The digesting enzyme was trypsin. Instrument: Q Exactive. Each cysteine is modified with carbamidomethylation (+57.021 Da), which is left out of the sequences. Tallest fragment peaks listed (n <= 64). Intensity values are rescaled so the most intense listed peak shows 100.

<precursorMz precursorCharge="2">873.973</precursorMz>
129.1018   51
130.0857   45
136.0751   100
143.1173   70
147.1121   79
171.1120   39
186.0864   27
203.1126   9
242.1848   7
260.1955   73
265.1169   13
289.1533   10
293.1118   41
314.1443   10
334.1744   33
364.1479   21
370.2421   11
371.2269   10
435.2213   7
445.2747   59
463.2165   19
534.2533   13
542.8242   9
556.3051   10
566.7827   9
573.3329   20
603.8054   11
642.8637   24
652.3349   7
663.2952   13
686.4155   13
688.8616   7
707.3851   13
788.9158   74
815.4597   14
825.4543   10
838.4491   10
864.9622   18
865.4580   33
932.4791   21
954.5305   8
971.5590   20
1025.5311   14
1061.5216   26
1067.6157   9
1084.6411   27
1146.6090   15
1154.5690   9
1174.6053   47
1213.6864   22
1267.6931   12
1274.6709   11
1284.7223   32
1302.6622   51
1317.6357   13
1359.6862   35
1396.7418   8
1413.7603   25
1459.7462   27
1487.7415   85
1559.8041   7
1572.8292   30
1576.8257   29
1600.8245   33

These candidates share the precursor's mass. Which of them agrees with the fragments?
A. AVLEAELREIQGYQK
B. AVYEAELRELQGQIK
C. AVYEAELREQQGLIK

Which one? B, AVYEAELRELQGQIK.

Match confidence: 99%
Fragment matches:
mz,ion
129.1018,y1-H2O
130.0857,y1-NH3
136.0751,Imm-Y
143.1173,a2
147.1121,y1
171.1120,b2
186.0864,internal QG
242.1848,y2-H2O
260.1955,y2
265.1169,internal YE-CO
293.1118,internal YE
314.1443,internal QGQ
334.1744,b3
364.1479,internal YEA
370.2421,y3-H2O
371.2269,y3-NH3
435.2213,a4
445.2747,y4
463.2165,b4
534.2533,b5
542.8242,y9²⁺
556.3051,y5-NH3
573.3329,y5
642.8637,y11²⁺
663.2952,b6
686.4155,y6
707.3851,y12²⁺
788.9158,y13²⁺
815.4597,y7
838.4491,y14²⁺
864.9622,precursor-H2O²⁺
865.4580,precursor-NH3²⁺
932.4791,b8
954.5305,y8-NH3
971.5590,y8
1061.5216,b9
1067.6157,y9-NH3
1084.6411,y9
1146.6090,a10
1174.6053,b10
1213.6864,y10
1267.6931,y11-NH3
1274.6709,a11
1284.7223,y11
1302.6622,b11
1359.6862,b12
1396.7418,y12-NH3
1413.7603,y12
1459.7462,a13
1487.7415,b13
1559.8041,y13-NH3
1572.8292,a14
1576.8257,y13
1600.8245,b14